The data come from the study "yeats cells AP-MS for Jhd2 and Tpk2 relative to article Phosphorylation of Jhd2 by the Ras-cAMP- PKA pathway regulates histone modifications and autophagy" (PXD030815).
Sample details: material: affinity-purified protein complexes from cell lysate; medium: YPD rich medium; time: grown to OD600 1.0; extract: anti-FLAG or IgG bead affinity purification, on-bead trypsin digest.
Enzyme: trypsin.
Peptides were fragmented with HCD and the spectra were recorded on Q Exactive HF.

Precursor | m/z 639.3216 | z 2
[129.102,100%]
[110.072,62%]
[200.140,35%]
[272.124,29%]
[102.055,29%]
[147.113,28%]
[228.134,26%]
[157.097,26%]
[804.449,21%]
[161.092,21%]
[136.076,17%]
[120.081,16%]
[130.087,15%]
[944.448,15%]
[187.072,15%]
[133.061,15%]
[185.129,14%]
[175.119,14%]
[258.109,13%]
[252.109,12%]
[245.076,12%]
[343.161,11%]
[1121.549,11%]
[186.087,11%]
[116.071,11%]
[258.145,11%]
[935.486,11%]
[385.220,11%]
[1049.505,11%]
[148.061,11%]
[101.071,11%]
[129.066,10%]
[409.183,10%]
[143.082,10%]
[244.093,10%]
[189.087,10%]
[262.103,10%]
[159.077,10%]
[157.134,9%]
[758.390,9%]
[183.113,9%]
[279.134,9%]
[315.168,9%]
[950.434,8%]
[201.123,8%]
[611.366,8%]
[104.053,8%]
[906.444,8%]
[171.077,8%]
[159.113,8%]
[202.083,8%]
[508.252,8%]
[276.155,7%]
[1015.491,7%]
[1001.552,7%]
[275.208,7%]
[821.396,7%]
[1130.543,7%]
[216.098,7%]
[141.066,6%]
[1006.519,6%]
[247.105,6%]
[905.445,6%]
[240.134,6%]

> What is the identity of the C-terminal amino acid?
Lysine, K.

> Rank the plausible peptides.
GVDAMSVDDLKK (99%)

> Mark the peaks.
y1 at 147.113; y2 at 275.208; y7 at 804.449; y8 at 935.486; y9 at 1006.519; y10 at 1121.549; b2 at 157.097; b3 at 272.124; b4 at 343.161; y1-17 at 130.087; a2 at 129.102; a4 at 315.168; Imm-M at 104.053

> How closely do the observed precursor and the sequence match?
Since the calculated m/z is 639.3239, the error works out to -3.6 ppm.

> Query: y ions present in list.
y1, y2, y7, y8, y9 and y10.

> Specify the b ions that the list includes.
b2, b3 and b4.